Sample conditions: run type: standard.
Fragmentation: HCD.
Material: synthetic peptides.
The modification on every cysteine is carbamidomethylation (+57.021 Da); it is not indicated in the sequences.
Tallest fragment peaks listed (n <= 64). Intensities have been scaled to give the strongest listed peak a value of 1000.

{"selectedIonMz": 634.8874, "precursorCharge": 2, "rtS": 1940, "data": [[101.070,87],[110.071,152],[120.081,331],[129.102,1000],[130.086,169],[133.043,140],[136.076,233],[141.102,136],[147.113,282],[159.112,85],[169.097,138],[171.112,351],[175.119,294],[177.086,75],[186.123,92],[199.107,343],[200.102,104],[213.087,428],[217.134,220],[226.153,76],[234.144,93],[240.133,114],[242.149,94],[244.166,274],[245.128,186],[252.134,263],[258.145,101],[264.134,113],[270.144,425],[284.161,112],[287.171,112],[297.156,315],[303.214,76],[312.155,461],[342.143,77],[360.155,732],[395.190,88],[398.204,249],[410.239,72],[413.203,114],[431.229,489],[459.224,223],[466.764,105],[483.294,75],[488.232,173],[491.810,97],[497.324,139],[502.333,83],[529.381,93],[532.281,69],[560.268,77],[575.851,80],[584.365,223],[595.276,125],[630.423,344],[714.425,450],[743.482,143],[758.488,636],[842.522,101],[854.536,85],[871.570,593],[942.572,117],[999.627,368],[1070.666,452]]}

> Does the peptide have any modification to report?
None.

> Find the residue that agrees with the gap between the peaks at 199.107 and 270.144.
Observed 71.037, residue mass 71.037, matched to alanine (A).

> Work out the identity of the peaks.
101.070 = imm Q, 129.102 = y1-H2O, 130.086 = y1-NH3, 147.113 = y1, 171.112 = a2, 199.107 = b2, 242.149 = a3, 252.134 = b3-H2O, 270.144 = b3, 297.156 = int(PAQ), 303.214 = y2, 398.204 = b4, 410.239 = int(PAQI), 491.810 = y8-NH3^2+, 529.381 = y4, 575.851 = y10-NH3^2+, 584.365 = y10^2+, 630.423 = y5, 758.488 = y6, 854.536 = y7-NH3, 871.570 = y7, 999.627 = y8, 1070.666 = y9

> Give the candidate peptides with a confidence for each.
TPAQIQTLLRK
ID confidence: almost certain

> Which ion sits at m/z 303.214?
At m/z 303.214 the ion is y2, which denotes the last 2 residues (RK), charge 1+.

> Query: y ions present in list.
y1, y2, y4, y5, y6, y7, y8, y9 and y10.

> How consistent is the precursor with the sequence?
The mass error is -0.8 ppm, as the calculated m/z is 634.8879.

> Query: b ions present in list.
b2, b3 and b4.